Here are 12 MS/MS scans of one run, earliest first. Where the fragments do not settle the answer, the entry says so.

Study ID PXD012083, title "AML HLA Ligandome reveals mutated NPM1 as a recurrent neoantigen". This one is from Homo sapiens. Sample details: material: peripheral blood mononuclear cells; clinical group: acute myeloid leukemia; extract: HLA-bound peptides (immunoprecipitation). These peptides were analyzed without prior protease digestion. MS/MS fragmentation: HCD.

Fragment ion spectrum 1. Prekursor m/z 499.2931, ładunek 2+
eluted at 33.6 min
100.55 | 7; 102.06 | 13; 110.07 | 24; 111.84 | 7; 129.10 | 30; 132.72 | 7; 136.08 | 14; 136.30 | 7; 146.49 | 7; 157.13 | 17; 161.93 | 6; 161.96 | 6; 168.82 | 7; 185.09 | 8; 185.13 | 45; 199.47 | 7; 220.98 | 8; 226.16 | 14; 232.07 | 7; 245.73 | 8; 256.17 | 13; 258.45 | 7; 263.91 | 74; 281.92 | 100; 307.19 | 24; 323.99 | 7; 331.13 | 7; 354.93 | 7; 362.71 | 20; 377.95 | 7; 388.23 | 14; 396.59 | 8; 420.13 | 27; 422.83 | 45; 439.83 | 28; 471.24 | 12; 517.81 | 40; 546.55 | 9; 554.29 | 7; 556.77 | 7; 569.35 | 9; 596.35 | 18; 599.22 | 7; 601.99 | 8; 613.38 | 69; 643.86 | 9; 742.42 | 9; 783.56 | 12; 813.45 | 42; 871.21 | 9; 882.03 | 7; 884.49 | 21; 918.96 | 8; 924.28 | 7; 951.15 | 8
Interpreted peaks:
388.23	y3 +VNR
613.38	y5 +PK
307.19	y5++
742.42	y6 +E
813.45	y7 +A
884.49	y8 +A
185.13	b2 +LA
256.17	b3 +A
596.35	y5-NH3
362.71	y6-H2O++
157.13	a2
102.06	Imm-E
Ranked matches:
* LAAEPKVNR (0.95)

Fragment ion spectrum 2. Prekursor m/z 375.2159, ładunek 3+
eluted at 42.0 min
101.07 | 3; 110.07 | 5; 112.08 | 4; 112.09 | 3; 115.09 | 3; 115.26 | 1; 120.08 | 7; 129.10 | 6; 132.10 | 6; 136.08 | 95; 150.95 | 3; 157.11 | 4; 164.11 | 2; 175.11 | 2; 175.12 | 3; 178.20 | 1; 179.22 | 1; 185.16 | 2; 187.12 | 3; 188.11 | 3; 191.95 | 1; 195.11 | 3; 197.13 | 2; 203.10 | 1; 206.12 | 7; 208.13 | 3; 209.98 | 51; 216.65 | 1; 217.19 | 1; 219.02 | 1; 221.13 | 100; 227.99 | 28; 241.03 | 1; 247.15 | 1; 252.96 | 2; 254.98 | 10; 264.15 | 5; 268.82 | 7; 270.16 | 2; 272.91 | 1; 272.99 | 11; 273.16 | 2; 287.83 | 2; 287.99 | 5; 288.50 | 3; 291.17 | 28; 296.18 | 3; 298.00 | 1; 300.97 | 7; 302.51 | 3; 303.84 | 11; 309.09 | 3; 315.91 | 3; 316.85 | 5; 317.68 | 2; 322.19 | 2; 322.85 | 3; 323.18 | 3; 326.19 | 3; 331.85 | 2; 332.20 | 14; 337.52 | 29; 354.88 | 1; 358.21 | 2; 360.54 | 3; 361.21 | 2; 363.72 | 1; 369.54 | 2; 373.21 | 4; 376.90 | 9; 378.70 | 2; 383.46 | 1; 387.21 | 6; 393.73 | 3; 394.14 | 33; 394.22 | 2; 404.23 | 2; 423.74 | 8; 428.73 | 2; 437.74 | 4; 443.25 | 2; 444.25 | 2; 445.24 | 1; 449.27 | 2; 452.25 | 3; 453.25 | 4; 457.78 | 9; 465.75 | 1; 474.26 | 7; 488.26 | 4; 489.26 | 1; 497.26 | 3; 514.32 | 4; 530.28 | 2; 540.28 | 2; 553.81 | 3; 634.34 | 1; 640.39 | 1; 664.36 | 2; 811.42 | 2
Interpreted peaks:
132.10	y1 +L
664.36	y6
811.42	y7 +F
157.11	b2++ +RR
634.34	b5 +FSS
317.68	b5++
296.18	b2-NH3
443.25	b3-NH3
530.28	b4-NH3
387.21	b6-NH3++
437.74	b7-NH3++
488.26	b8-NH3++
369.54	prec-NH3+++
112.09	Imm-R-NH3
120.08	Imm-F
Ranked matches:
* RRFSSRTTL (0.45)
* something else (0.55)

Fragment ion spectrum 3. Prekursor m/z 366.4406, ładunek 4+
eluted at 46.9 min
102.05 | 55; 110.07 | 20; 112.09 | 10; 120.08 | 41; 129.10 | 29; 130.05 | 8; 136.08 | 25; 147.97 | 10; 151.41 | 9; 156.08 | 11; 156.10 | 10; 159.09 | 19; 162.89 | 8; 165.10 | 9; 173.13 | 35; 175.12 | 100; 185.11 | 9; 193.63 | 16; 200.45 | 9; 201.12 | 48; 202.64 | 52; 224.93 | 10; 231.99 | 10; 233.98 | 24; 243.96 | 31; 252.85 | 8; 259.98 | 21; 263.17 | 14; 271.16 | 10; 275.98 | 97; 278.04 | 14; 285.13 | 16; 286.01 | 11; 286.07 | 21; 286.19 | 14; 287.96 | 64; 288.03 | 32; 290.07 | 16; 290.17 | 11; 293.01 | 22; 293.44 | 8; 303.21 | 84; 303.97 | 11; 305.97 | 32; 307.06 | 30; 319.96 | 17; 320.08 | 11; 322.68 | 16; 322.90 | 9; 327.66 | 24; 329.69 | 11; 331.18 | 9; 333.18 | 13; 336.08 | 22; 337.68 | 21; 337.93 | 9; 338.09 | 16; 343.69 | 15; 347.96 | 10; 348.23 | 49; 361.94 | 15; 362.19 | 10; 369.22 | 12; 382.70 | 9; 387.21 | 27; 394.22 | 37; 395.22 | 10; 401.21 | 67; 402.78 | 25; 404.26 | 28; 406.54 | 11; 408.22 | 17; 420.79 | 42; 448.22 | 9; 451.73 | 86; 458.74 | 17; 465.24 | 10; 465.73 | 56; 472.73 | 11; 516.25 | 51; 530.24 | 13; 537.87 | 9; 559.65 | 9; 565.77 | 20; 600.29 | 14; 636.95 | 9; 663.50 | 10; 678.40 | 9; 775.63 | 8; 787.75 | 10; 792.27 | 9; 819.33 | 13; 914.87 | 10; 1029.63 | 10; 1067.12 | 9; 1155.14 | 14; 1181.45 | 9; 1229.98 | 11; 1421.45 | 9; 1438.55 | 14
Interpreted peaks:
175.12	y1 +R
303.21	y2 +K
404.26	y3 +T
202.64	y3++
337.68	y10++++
271.16	b4++
401.21	b6++ +ME
465.73	b7++ +E
530.24	b8++ +E
286.19	y2-NH3
193.63	y3-H2O++
201.12	a2
361.94	prec-H2O++++
102.05	Imm-E
112.09	Imm-R-NH3
337.93	y10++++ iso1
362.19	prec-H2O++++ iso1
Ranked matches:
* DIRRMEEETKR (0.95)
From protein: Phosphatidylinositol transfer protein alpha isoform (PITPNA, Q00169)

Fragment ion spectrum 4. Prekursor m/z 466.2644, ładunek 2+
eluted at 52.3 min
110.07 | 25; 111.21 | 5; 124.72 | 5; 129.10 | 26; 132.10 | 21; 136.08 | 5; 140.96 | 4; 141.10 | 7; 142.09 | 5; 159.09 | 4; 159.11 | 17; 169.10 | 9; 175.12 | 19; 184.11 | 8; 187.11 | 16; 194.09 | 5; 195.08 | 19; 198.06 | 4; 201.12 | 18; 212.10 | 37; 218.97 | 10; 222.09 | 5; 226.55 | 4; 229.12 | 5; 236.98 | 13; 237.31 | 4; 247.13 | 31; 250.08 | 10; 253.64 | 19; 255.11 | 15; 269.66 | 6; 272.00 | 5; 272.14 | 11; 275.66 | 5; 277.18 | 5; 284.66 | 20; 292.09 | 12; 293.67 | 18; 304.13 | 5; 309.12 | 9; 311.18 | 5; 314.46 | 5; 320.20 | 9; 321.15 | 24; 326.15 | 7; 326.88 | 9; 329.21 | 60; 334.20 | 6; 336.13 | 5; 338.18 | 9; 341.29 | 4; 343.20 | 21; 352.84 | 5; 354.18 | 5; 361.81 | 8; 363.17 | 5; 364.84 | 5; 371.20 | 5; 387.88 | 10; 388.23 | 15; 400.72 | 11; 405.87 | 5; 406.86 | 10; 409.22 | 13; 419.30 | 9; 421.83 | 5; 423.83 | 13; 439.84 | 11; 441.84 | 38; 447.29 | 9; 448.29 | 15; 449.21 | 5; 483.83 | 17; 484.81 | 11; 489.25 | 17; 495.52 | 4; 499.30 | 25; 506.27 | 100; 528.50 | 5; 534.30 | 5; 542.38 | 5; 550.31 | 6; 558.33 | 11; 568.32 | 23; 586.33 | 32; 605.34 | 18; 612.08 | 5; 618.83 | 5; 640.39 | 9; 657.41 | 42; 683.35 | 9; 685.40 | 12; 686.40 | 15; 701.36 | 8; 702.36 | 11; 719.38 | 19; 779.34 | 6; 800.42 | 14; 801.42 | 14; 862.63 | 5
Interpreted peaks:
132.10	y1 +L
247.13	y2 +D
272.14	b2 +DR
371.20	b3 +V
499.30	b4 +K
586.33	b5 +S
293.67	b5++
685.40	b6 +V
343.20	b6++
800.42	b7 +D
400.72	b7++
229.12	y2-H2O
255.11	b2-NH3
354.18	b3-NH3
568.32	b5-H2O
284.66	b5-H2O++
334.20	b6-H2O++
558.33	a5
657.41	a6
801.42	b7 iso1
Ranked matches:
* DRVKSVDL (0.90)
From protein: Coatomer subunit beta' (COPB2, P35606)

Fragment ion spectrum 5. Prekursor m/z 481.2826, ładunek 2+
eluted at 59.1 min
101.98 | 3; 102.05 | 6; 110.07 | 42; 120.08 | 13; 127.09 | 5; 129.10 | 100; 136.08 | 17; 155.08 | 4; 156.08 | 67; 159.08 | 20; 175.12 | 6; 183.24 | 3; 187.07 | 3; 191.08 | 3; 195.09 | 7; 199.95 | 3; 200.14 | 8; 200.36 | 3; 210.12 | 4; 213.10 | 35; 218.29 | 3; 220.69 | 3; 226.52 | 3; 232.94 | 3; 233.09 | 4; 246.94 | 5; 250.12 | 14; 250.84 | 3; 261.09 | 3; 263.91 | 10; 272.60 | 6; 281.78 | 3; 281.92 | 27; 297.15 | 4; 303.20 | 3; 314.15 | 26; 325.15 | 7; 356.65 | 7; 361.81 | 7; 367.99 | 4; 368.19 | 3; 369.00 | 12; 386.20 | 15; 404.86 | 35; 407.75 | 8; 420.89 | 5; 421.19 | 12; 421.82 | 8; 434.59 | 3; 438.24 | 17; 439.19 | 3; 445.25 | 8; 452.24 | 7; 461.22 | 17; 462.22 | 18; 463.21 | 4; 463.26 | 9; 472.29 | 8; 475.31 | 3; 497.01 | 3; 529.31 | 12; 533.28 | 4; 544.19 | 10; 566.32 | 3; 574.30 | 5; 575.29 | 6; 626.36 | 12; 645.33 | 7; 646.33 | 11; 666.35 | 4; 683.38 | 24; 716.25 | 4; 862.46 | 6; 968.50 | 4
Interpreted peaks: no assignments
Ranked matches: none found

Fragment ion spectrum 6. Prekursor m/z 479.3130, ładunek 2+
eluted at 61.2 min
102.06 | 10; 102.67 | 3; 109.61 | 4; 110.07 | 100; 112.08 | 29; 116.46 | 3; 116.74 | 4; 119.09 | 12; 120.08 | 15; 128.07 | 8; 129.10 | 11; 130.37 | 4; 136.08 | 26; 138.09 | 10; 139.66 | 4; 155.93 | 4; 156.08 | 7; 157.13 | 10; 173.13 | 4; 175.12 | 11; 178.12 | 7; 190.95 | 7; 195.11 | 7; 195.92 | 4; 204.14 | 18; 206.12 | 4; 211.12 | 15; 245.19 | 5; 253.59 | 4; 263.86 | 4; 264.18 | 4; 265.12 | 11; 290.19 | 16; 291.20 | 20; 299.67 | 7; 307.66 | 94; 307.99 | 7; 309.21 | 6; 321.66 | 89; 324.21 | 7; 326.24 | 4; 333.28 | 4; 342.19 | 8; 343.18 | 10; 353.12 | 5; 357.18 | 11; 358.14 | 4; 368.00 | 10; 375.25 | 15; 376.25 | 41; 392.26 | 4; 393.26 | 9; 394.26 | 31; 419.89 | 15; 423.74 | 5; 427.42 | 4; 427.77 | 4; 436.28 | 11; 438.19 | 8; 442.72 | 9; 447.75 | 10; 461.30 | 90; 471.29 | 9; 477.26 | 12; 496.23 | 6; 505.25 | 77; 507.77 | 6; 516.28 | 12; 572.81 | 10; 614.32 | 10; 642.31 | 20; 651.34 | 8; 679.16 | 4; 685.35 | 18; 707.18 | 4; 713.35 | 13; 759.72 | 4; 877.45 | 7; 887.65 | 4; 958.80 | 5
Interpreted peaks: no assignments
Ranked matches: no confident match

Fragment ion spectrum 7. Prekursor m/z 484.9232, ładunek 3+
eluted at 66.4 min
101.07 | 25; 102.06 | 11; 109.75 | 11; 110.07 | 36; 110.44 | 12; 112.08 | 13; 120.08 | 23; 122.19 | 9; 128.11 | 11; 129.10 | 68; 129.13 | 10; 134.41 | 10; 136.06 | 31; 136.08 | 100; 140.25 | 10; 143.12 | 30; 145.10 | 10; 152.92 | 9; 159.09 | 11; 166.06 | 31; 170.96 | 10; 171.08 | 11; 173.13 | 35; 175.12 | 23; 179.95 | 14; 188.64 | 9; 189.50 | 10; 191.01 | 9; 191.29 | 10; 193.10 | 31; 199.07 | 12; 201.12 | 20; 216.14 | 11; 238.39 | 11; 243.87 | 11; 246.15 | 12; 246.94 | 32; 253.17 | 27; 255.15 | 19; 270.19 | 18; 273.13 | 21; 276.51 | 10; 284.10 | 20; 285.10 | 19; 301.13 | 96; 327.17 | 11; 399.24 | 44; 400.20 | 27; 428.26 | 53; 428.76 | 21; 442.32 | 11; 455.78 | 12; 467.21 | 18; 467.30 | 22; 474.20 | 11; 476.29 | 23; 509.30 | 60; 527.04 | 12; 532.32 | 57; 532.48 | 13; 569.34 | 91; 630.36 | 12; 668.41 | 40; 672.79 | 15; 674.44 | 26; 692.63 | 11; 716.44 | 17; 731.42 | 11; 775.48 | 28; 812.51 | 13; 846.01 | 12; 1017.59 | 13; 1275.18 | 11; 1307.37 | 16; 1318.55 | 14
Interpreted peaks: no assignments
Ranked matches: no reliable match

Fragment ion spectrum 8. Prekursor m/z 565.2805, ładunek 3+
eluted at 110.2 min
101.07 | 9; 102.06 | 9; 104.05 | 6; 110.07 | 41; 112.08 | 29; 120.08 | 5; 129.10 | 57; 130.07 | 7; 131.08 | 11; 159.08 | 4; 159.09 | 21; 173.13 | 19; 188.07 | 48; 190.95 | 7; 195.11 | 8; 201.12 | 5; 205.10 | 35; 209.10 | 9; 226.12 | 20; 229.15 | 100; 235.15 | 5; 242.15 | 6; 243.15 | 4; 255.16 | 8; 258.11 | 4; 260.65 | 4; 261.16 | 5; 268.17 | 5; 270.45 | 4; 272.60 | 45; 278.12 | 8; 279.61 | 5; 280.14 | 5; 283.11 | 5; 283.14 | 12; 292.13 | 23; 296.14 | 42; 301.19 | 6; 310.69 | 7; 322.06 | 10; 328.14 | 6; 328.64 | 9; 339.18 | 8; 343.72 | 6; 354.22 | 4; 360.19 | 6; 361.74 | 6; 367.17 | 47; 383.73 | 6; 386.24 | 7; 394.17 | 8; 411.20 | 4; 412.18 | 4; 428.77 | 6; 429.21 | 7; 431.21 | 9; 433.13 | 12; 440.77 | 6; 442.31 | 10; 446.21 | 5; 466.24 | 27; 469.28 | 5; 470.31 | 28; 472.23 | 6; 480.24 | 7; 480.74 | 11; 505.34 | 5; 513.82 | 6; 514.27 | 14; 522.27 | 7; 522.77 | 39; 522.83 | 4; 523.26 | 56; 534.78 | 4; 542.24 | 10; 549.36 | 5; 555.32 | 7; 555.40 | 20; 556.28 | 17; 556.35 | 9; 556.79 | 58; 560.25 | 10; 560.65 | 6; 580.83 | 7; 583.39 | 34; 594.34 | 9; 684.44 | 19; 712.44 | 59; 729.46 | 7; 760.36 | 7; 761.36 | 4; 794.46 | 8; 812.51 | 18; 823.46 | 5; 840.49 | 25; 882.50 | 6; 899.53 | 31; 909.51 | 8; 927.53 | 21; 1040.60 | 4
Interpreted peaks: no assignments
Ranked matches: not identified

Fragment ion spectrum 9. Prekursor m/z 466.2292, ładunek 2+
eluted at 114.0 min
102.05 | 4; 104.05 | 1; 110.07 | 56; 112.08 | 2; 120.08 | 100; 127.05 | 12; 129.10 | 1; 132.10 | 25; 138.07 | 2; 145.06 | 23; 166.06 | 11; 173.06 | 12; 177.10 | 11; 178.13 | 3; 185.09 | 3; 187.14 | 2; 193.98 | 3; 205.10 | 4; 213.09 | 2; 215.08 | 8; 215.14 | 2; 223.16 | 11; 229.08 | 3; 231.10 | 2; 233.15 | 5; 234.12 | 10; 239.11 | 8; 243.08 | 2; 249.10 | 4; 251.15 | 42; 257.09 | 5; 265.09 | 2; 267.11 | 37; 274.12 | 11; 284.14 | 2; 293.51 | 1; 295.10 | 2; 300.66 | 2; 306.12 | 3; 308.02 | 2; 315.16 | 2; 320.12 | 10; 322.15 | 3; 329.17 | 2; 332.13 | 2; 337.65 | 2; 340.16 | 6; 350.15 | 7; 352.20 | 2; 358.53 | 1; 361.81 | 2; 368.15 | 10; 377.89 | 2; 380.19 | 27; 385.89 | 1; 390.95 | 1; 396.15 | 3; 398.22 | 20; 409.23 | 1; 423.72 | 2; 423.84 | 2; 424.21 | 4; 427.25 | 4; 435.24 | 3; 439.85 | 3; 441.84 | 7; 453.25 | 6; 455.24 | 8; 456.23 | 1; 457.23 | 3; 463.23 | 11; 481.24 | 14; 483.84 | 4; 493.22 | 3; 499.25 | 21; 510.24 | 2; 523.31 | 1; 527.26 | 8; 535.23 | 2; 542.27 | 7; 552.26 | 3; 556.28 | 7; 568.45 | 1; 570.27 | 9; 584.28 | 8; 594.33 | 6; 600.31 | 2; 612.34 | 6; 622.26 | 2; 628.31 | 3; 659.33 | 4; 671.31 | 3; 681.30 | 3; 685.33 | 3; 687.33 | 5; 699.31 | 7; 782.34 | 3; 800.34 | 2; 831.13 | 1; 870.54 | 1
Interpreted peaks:
132.10	y1 +L
233.15	y2 +T
499.25	y4 +HE
612.34	y5 +L
173.06	b2 +DG
320.12	b3 +F
570.27	b5 +LH
699.31	b6 +E
215.14	y2-H2O
481.24	y4-H2O
594.33	y5-H2O
552.26	b5-H2O
681.30	b6-H2O
782.34	b7-H2O
145.06	a2
542.27	a5
177.10	int GF-CO
205.10	int GF
213.09	int ET-H2O
223.16	int LH-CO
231.10	int ET
239.11	int HE-CO
249.10	int HE-H2O
251.15	int LH
267.11	int HE
350.15	int HET-H2O
368.15	int HET
380.19	int LHE
398.22	int FLH
455.24	int GFLH
527.26	int FLHE
102.05	Imm-E
110.07	Imm-H
120.08	Imm-F
Ranked matches:
* DGFLHETL (0.90)

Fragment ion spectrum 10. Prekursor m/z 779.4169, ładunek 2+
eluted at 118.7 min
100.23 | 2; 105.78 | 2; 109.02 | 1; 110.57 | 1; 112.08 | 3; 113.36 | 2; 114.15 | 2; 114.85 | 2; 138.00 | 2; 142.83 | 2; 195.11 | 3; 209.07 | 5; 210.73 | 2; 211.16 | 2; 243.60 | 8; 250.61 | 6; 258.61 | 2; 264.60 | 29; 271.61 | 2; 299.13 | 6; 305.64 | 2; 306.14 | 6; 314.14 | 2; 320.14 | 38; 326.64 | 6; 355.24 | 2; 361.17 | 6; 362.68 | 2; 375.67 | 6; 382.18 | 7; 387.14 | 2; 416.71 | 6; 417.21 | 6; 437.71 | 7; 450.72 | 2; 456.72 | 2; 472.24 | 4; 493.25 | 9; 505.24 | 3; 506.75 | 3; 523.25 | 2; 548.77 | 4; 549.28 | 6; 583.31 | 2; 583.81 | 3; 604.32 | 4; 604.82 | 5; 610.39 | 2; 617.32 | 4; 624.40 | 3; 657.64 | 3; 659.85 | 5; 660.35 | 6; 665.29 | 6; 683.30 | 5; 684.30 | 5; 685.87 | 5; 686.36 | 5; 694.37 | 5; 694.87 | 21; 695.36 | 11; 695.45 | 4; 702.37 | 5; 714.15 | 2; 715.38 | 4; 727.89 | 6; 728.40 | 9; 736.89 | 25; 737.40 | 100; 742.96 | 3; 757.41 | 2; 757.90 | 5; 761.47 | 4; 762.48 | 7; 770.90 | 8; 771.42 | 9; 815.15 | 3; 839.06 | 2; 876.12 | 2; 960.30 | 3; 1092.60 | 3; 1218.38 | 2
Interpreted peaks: no assignments
Ranked matches: unassigned

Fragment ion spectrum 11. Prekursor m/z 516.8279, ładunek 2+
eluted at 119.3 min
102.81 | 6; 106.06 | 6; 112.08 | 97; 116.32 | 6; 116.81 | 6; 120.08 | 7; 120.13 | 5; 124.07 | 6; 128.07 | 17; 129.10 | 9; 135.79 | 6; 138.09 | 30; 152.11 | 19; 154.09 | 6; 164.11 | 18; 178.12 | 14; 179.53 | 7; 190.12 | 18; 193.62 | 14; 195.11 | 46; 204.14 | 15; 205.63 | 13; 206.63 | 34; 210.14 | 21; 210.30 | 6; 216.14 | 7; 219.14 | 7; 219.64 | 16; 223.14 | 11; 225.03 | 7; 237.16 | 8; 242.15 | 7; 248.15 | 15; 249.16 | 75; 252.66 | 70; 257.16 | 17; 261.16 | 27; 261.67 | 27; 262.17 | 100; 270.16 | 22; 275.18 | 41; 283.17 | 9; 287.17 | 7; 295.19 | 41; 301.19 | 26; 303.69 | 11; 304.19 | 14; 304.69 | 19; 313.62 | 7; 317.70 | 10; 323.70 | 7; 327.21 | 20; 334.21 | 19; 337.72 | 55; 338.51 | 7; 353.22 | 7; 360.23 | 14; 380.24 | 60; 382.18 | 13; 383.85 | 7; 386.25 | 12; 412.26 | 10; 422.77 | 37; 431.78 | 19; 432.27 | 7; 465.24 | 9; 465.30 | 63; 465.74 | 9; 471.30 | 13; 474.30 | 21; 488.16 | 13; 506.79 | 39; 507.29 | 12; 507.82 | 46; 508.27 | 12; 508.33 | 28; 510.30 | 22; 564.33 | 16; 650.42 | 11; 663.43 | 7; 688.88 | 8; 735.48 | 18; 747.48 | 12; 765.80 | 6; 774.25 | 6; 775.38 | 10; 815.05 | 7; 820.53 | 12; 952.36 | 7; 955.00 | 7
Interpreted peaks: no assignments
Ranked matches: no confident match

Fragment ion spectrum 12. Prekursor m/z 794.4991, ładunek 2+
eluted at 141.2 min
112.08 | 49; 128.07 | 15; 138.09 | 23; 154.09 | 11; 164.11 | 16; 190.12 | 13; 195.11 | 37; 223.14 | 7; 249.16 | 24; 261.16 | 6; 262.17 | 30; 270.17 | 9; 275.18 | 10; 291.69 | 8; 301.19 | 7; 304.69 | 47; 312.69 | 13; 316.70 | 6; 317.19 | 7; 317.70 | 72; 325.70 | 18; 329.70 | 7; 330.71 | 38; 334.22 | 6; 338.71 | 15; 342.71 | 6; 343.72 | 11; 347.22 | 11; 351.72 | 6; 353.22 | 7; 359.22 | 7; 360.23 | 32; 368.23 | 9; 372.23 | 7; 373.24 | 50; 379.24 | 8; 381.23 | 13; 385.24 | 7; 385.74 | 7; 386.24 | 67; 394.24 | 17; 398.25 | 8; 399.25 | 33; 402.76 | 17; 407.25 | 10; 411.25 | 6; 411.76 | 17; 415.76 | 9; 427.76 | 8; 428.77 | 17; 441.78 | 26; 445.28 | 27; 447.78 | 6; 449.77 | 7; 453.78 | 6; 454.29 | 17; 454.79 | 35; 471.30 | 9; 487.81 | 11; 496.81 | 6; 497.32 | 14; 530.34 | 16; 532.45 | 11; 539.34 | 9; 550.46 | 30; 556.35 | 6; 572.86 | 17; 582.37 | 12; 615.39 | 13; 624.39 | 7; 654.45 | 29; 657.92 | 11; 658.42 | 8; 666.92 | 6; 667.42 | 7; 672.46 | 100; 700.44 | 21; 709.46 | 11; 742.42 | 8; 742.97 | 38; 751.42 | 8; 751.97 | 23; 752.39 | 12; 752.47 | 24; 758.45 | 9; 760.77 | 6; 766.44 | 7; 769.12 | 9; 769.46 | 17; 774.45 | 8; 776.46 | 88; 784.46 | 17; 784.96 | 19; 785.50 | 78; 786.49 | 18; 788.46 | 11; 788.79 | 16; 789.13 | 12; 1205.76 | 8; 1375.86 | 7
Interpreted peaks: no assignments
Ranked matches: not identified